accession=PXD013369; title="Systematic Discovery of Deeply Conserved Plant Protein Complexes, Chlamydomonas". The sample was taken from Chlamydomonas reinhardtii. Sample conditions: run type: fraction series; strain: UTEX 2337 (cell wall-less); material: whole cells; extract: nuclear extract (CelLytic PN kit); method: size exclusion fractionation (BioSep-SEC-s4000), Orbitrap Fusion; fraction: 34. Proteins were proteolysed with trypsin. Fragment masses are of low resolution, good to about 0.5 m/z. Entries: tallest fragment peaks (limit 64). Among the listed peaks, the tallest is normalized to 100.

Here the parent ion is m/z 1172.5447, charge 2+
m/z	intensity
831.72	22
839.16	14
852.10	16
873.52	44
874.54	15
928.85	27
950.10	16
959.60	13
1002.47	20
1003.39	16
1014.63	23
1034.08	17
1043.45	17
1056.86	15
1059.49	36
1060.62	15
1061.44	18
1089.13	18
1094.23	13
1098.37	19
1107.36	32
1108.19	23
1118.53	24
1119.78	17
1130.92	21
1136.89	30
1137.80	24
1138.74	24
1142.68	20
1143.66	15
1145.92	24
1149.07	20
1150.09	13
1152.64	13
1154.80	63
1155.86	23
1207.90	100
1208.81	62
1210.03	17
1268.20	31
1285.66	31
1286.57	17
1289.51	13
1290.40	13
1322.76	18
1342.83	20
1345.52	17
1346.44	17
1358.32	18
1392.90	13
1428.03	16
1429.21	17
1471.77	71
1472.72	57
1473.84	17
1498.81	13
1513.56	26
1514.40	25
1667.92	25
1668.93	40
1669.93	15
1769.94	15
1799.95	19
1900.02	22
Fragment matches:
ion	m/z
y8	873.52
y9	1059.49
y12	1342.83
y13	1498.81
y15	1799.95
y16²⁺	950.10
b8	1002.47
b11	1285.66
b12	1471.77
b14	1667.92
b16	1900.02
b19²⁺	1107.36
b10-H2O	1152.64
a10	1142.68
y8 13C	874.54
b8 13C	1003.39
y9 13C	1060.62
b11 13C	1286.57
b12 13C	1472.72
Proposed peptides:
1. TNETVWDRPADWPVTMQGQI, probability 99%
Modified residues: none; Chemical formula: C103H154N28O33S; Calculated monoisotopic mass: 2343.0954 Da; Explained intensity: 33%; Cleavages seen: 9 of 19; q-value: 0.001; Protein: Uncharacterized protein (CHLRE_04g231124v5, A8JIB8); Organism: Chlamydomonas reinhardtii; Neutral mass: 2343.075 Da; Residues whose order the peaks leave open: T1-T4, W6-D7, P9-D11, P13-V14, T15-M16, Q17-Q19